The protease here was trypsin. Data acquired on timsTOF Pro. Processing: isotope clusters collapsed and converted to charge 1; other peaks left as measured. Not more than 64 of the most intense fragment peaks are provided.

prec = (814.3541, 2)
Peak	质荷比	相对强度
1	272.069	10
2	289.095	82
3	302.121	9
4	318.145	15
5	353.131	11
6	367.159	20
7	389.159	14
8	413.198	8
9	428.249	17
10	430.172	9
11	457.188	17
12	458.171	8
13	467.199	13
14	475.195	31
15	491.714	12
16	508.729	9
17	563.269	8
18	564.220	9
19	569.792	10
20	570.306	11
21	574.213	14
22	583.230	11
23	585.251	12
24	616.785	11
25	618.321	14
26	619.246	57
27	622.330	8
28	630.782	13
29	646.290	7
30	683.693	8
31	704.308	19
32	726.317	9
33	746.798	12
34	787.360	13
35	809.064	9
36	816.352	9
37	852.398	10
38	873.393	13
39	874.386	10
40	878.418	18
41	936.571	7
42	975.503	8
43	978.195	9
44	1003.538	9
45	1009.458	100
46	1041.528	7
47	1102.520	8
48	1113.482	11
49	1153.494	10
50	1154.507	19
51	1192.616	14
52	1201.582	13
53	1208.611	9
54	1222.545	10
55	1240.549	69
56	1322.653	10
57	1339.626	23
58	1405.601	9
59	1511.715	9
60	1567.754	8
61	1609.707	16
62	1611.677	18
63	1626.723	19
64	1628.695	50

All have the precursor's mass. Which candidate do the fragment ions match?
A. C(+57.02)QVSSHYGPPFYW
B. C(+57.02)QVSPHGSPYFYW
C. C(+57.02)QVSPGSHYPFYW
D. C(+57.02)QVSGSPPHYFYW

The answer is D, C(+57.02)QVSGSPPHYFYW. Totals of matched b and y ions: 7 for A, 7 for B, 7 for C and 9 for D.

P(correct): 99%
Matched peaks: 272.07 is b(2)-NH3, 289.10 is b(2), 457.19 is b(4)-H2O, 458.17 is b(4)-NH3, 467.20 is b(9)-NH3 2+, 475.20 is b(4), 619.25 is b(6), 630.78 is b(11) 2+, 1009.46 is y(7), 1113.48 is b(10), 1153.49 is y(9), 1222.55 is y(10)-H2O, 1240.55 is y(10), 1339.63 is y(11), 1405.60 is b(12)-H2O